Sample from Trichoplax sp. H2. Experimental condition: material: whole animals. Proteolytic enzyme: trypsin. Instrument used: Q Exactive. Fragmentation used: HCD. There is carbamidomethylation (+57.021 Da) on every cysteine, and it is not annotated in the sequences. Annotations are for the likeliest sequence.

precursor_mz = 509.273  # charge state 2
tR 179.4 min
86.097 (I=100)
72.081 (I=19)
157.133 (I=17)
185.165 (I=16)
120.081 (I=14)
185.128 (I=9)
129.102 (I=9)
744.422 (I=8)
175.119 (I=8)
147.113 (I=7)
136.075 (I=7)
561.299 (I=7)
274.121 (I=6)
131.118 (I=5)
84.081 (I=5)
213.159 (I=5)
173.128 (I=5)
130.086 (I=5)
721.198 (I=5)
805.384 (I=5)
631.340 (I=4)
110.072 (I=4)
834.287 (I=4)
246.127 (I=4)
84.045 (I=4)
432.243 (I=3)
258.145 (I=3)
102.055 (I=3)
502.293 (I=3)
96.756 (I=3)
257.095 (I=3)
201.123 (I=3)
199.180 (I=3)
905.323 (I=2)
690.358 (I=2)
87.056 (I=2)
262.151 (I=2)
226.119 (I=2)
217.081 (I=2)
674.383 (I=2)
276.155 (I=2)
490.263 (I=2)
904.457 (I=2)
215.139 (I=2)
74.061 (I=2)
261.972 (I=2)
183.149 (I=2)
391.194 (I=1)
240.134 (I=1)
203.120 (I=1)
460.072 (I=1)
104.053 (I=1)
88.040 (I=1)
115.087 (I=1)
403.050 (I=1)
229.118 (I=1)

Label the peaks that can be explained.
175.119: y1 +R | 502.293: y4 +VLD | 631.340: y5 +E | 744.422: y6 +L | 904.457: y7 +C | 274.121: b2 +IC | 246.127: a2 | 201.123: int EV-CO | 229.118: int EV | 72.081: Imm-V | 84.045: Imm-E-H2O | 86.097: Imm-L/I | 88.040: Imm-D | 102.055: Imm-E

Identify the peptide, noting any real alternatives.
  ICLEVLDR (prob. 98%)
Apparently also in the isolation window: VITTPQAAAIAVESR, charge 3, m/z 509.62; its peaks: 213.159: b2 | 262.151: y2 | 391.194: y3 | 490.263: y4 | 561.299: y5 | 674.383: y6